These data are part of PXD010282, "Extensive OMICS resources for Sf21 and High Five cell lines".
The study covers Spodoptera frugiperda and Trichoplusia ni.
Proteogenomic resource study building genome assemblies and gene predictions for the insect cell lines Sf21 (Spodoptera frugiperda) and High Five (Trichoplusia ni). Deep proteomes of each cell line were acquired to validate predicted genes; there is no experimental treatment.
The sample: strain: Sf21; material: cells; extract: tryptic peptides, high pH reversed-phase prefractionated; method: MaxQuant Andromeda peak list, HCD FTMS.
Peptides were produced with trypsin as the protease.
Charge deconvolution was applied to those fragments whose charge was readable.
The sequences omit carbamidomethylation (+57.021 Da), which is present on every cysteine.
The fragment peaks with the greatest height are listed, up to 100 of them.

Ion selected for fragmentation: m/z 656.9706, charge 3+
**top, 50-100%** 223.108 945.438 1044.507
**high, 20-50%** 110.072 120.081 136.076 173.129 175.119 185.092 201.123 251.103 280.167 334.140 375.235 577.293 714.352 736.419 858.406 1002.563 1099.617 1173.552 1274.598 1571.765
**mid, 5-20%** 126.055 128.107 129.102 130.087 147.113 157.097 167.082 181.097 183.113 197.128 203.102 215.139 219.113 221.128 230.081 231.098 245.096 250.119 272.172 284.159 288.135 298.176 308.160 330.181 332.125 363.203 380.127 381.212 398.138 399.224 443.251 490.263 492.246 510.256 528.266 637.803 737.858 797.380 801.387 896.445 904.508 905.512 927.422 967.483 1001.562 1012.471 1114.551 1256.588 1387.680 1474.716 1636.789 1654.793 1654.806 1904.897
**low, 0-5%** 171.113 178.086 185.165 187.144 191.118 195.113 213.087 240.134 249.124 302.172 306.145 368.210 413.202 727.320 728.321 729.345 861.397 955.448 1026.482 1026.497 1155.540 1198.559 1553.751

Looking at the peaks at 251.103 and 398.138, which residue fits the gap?
That is a gap of 147.035, so it matches methionine (M) with oxidation (residue mass 147.035).

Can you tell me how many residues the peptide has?
A total of 18 residues.

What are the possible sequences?
SYM(ox)PSITEVSGSHSDSLR (99%)

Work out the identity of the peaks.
{"y1": 175.119, "y3": 375.235, "y4": 490.263, "y5": 577.293, "y6": 714.352, "y7": 801.387, "y8": 858.406, "y9": 945.438, "y10": 1044.507, "y11": 1173.552, "y12": 1274.598, "y12++": 637.803, "y13": 1387.680, "y14": 1474.716, "y14++": 737.858, "y15": 1571.765, "b2": 251.103, "b3": 398.138, "y9-H2O": 927.422, "y10-H2O": 1026.497, "y11-H2O": 1155.540, "y12-H2O": 1256.588, "y14-NH3++": 729.345, "y15-H2O": 1553.751, "y16-CH4SO": 1654.806, "b3-CH4SO": 334.140, "b3-H2O": 380.127, "b8-CH4SO": 861.397, "a2": 223.108, "internal-PS-CO": 157.097, "internal-PS-H2O": 167.082, "internal-SI-CO": 173.129, "internal-SI-H2O": 183.113, "internal-PS": 185.092, "internal-IT-CO": 187.144, "internal-IT-H2O": 197.128, "internal-SI": 201.123, "internal-TE-CO": 203.102, "internal-TE-H2O": 213.087, "internal-IT": 215.139, "internal-TE": 231.098, "internal-M(ox)P": 245.096, "internal-PSI-H2O": 280.167, "internal-SIT-H2O": 284.159, "internal-PSI": 298.176, "internal-SIT": 302.172, "internal-M(ox)PS": 332.125, "internal-PSIT": 399.224, "internal-ITEV": 443.251, "internal-PSITE": 528.266, "Imm-H": 110.072, "Imm-Y": 136.076}

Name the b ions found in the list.
b2 and b3.